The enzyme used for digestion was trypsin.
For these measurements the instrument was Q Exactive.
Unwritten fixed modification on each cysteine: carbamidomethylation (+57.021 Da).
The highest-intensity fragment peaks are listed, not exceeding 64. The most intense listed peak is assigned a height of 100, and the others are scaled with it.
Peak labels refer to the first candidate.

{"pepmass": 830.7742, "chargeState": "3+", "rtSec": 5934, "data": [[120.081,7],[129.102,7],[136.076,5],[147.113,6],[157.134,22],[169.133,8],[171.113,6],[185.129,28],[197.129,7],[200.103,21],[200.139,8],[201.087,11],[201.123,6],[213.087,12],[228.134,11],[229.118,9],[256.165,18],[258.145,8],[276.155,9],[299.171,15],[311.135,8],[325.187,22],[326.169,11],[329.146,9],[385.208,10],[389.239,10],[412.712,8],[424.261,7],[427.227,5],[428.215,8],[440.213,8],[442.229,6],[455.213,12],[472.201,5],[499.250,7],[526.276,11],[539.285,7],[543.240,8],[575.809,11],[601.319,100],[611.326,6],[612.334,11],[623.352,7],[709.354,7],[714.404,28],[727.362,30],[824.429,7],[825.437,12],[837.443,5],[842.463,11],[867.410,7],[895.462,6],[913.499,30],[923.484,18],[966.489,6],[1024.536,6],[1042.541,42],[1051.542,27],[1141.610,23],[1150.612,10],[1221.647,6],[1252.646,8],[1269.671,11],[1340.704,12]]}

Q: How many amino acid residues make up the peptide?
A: It contains 24 residues.

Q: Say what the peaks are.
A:
y1 +K 147.113
y2 +E 276.155
y3 +I 389.239
y5 +PD 601.319
y6 +L 714.404
y7 +Q 842.463
y8 +A 913.499
y9 +E 1042.541
y10 +V 1141.610
y11 +Q 1269.671
y12 +A 1340.704
b2 +AL 185.129
b3 +A 256.165
b4 +E 385.208
b5 +G 442.229
b6 +G 499.250
b7 +L 612.334
b8 +D 727.362
b10 +PV 923.484
b11 +Q 1051.542
b12 +V 1150.612
b13 +A 1221.647
y1-H2O 129.102
y2-H2O 258.145
y7-NH3 825.437
y9-H2O 1024.536
y11-NH3 1252.646
b8-H2O 709.354
a2 157.134
int PV-CO 169.133
int GL 171.113
int PV 197.129
int AQ 200.103
int VQ-CO 200.139
int AE 201.087
int LD-CO 201.123
int DP 213.087
int VQ 228.134
int LD 229.118
int QVA 299.171
int EAQ-H2O 311.135
int PVQ 325.187
int LDP 326.169
int EAQ 329.146
int QVAQ 427.227
int AQVE 428.215
int DPVQ 440.213
int PDIE 455.213
int PVQVAQ 623.352

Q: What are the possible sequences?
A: ALAEGGLDPVQVAQVEAQLPDIEK (99%)